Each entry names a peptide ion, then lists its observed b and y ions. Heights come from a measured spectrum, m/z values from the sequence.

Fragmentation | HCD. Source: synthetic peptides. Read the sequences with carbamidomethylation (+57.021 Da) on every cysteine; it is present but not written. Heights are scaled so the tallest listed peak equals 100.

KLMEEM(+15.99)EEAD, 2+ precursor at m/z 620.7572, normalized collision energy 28
(134.045,44%) [y(1)]
(205.082,80%) [y(2)]
(242.186,10%) [b(2)]
(334.124,5%) [y(3)]
(373.227,28%) [b(3)]
(389.677,10%) [b(6)^2]
(454.199,19%) [b(7)^2]
(463.167,2%) [y(4)]
(502.269,21%) [b(4)]
(518.720,32%) [b(8)^2]
(554.238,9%) [b(9)^2]
(610.202,4%) [y(5)]
(631.312,21%) [b(5)]
(739.245,1%) [y(6)]
(778.347,28%) [b(6)]
(868.288,3%) [y(7)]
(907.390,57%) [b(7)]
(999.328,2%) [y(8)]
(1036.433,100%) [b(8)]
(1107.470,17%) [b(9)]

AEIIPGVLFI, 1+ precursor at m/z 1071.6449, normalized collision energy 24
(201.087,1%) [b(2)]
(279.170,1%) [y(2)]
(314.171,8%) [b(3)]
(392.254,1%) [y(3)]
(427.255,7%) [b(4)]
(491.323,1%) [y(4)]
(524.308,1%) [b(5)]
(581.329,1%) [b(6)]
(645.397,100%) [y(6)]
(680.398,26%) [b(7)]
(758.481,7%) [y(7)]
(793.482,20%) [b(8)]
(871.565,1%) [y(8)]
(940.550,12%) [b(9)]

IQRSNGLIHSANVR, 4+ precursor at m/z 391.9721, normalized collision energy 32
(175.119,20%) [y(1)]
(342.183,47%) [y(6)^2]
(385.219,4%) [b(7)^2]
(388.230,6%) [y(3)]
(398.725,7%) [y(7)^2]
(441.913,2%) [y(12)^3]
(459.267,27%) [y(4)]
(484.599,27%) [y(13)^3]
(546.299,100%) [y(5)]
(656.347,49%) [b(6)]
(683.358,65%) [y(6)]
(726.395,3%) [y(13)^2]
(769.432,45%) [b(7)]
(796.442,10%) [y(7)]

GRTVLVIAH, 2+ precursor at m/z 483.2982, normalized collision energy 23
(156.077,93%) [y(1)]
(214.130,2%) [b(2)]
(227.114,38%) [y(2)]
(313.703,1%) [b(6)^2]
(315.178,1%) [b(3)]
(340.198,11%) [y(3)]
(370.245,5%) [b(7)^2]
(405.763,4%) [b(8)^2]
(439.266,3%) [y(4)]
(527.330,4%) [b(5)]
(552.350,1%) [y(5)]
(626.398,23%) [b(6)]
(739.482,44%) [b(7)]
(752.466,2%) [y(7)]
(810.520,100%) [b(8)]

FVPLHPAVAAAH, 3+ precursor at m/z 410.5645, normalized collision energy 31
(156.077,100%) [y(1)]
(185.098,1%) [y(4)^2]
(227.114,26%) [y(2)]
(247.144,19%) [b(2)]
(298.151,14%) [y(3)]
(318.677,19%) [y(7)^2]
(369.188,20%) [y(4)]
(387.206,43%) [y(8)^2]
(443.748,2%) [y(9)^2]
(468.257,13%) [y(5)]
(492.275,24%) [y(10)^2]
(539.294,12%) [y(6)]
(541.809,2%) [y(11)^2]
(636.346,79%) [y(7)]
(773.405,7%) [y(8)]

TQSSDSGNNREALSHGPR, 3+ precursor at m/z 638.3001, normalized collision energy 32
(175.119,1%) [y(1)]
(230.114,18%) [b(2)]
(317.146,2%) [b(3)]
(329.193,1%) [y(3)]
(553.284,1%) [y(5)]
(568.800,1%) [y(10)^2]
(654.332,3%) [y(12)^2]
(697.848,15%) [y(13)^2]
(737.405,1%) [y(7)]
(755.361,7%) [y(14)^2]
(792.854,1%) [b(15)^2]
(798.877,18%) [y(15)^2]
(842.393,100%) [y(16)^2]
(906.423,1%) [y(17)^2]

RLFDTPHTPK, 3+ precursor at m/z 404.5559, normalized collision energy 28
(147.113,13%) [y(1)]
(241.640,7%) [y(4)^2]
(244.166,13%) [y(2)]
(266.648,1%) [b(4)^2]
(270.192,12%) [b(2)]
(290.166,32%) [y(5)^2]
(317.171,1%) [b(5)^2]
(340.690,16%) [y(6)^2]
(345.213,16%) [y(3)]
(417.261,17%) [b(3)]
(434.227,17%) [b(7)^2]
(471.738,1%) [y(8)^2]
(482.272,14%) [y(4)]
(484.751,18%) [b(8)^2]
(532.288,100%) [b(4)]
(533.277,34%) [b(9)^2]
(579.325,26%) [y(5)]
(633.336,37%) [b(5)]
(680.373,1%) [y(6)]
(730.388,2%) [b(6)]
(795.400,1%) [y(7)]
(867.447,2%) [b(7)]
(942.468,1%) [y(8)]

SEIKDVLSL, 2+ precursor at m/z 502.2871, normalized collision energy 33
(132.102,63%) [y(1)]
(217.082,36%) [b(2)]
(219.134,100%) [y(2)]
(330.166,7%) [b(3)]
(332.218,3%) [y(3)]
(393.224,1%) [b(7)^2]
(436.740,3%) [b(8)^2]
(458.261,3%) [b(4)]
(573.288,29%) [b(5)]
(672.356,50%) [b(6)]
(674.408,10%) [y(6)]
(785.440,23%) [b(7)]
(787.492,12%) [y(7)]
(872.472,6%) [b(8)]

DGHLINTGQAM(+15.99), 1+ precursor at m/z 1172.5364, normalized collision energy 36
(166.053,2%) [y(1)]
(237.090,7%) [y(2)]
(310.115,100%) [b(3)]
(365.149,2%) [y(3)]
(422.170,3%) [y(4)]
(423.199,100%) [b(4)]
(523.218,4%) [y(5)]
(536.283,47%) [b(5)]
(637.261,4%) [y(6)]
(650.326,19%) [b(6)]
(750.345,2%) [y(7)]
(751.373,10%) [b(7)]
(808.395,7%) [b(8)]
(863.429,1%) [y(8)]
(936.453,11%) [b(9)]
(1000.488,1%) [y(9)]
(1007.490,7%) [b(10)]

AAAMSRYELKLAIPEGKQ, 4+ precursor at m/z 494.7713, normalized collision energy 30
(143.081,30%) [b(2)]
(147.076,37%) [y(1)]
(214.119,9%) [b(3)]
(275.171,5%) [y(2)]
(279.648,46%) [y(5)^2]
(332.193,15%) [y(3)]
(412.225,34%) [b(11)^3]
(461.235,8%) [y(4)]
(492.298,2%) [y(9)^2]
(544.642,4%) [y(14)^3]
(548.840,3%) [y(10)^2]
(558.288,100%) [y(5)]
(561.292,3%) [b(10)^2]
(588.322,8%) [y(15)^3]
(612.001,38%) [y(16)^3]
(617.834,13%) [b(11)^2]
(635.680,17%) [y(17)^3]
(653.353,14%) [b(12)^2]
(671.372,8%) [y(6)]
(742.409,10%) [y(7)]
(855.493,8%) [y(8)]
(993.482,6%) [b(9)]

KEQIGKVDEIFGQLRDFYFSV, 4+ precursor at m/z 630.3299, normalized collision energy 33
(118.086,59%) [y(1)]
(205.118,100%) [y(2)]
(258.145,3%) [b(2)]
(342.706,1%) [b(6)^2]
(352.187,4%) [y(3)]
(386.203,6%) [b(3)]
(392.240,4%) [b(7)^2]
(449.753,8%) [b(8)^2]
(499.287,11%) [b(4)]
(514.275,7%) [b(9)^2]
(556.309,4%) [b(5)]
(570.817,15%) [b(10)^2]
(581.325,4%) [b(15)^3]
(619.667,44%) [b(16)^3]
(644.351,9%) [b(11)^2]
(668.690,60%) [b(17)^3]
(684.404,5%) [b(6)]
(723.044,19%) [b(18)^3]
(736.891,3%) [b(13)^2]
(772.067,2%) [b(19)^3]
(783.472,5%) [b(7)]
(871.483,2%) [b(15)^2]
(898.499,3%) [b(8)]
(928.997,14%) [b(16)^2]
(1002.531,53%) [b(17)^2]
(1084.063,64%) [b(18)^2]
(1140.626,4%) [b(10)]
(1157.597,8%) [b(19)^2]
(1174.589,3%) [y(9)]

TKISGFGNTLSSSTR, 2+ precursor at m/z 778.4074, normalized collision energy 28
(175.119,7%) [y(1)]
(230.150,62%) [b(2)]
(276.167,3%) [y(2)]
(343.234,41%) [b(3)]
(363.199,4%) [y(3)]
(430.266,14%) [b(4)]
(450.231,6%) [y(4)]
(487.287,7%) [b(5)]
(537.263,16%) [y(5)]
(607.294,2%) [y(12)^2]
(634.356,11%) [b(6)]
(650.347,7%) [y(6)]
(663.836,9%) [y(13)^2]
(691.377,3%) [b(7)]
(727.884,12%) [y(14)^2]
(751.394,7%) [y(7)]
(805.420,2%) [b(8)]
(865.437,8%) [y(8)]
(906.468,2%) [b(9)]
(922.459,34%) [y(9)]
(1019.552,4%) [b(10)]
(1069.527,17%) [y(10)]
(1126.549,40%) [y(11)]
(1193.616,2%) [b(12)]
(1213.581,100%) [y(12)]
(1326.665,66%) [y(13)]

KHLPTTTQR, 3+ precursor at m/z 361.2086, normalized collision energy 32
(175.119,100%) [y(1)]
(303.178,19%) [y(2)]
(352.190,8%) [y(6)^2]
(379.245,20%) [b(3)]
(404.225,45%) [y(3)]
(505.273,22%) [y(4)]
(606.321,16%) [y(5)]